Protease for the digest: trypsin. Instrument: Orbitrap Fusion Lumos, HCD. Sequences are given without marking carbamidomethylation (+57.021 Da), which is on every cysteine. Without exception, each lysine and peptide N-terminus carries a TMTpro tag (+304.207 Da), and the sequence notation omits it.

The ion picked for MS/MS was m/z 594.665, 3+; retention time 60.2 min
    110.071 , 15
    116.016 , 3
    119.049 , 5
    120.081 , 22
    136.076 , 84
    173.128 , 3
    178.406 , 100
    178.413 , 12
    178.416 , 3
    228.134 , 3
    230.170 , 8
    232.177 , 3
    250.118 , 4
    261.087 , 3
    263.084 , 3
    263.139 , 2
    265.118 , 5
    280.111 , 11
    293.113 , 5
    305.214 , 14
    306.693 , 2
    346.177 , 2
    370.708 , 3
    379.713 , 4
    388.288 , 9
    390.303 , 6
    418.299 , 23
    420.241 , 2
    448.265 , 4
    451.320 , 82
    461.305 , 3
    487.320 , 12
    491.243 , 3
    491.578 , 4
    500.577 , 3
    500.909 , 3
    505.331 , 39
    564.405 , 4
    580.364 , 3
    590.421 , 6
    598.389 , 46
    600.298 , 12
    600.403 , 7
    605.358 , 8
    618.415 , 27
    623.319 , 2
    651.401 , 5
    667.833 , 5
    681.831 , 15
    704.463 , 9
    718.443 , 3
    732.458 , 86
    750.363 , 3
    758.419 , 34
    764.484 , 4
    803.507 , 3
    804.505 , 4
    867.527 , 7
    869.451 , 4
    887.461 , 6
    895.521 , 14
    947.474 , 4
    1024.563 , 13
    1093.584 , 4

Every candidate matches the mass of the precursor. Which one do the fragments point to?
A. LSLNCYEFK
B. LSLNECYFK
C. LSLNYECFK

Candidate C.

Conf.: firm, 99%
Peak annotations:
- imm(F), 120.081
- imm(Y), 136.076
- LN internal, 228.134
- YE-CO internal, 265.118
- YE internal, 293.113
- tag ion, 305.214
- y3^2+, 379.713
- a1, 390.303
- b1, 418.299
- y1, 451.320
- b2-H2O, 487.320
- b2, 505.331
- a3, 590.421
- y2, 598.389
- b3-H2O, 600.403
- b3, 618.415
- a4, 704.463
- b4, 732.458
- y3, 758.419
- a5, 867.527
- y4-H2O, 869.451
- y4, 887.461
- b5, 895.521
- b6, 1024.563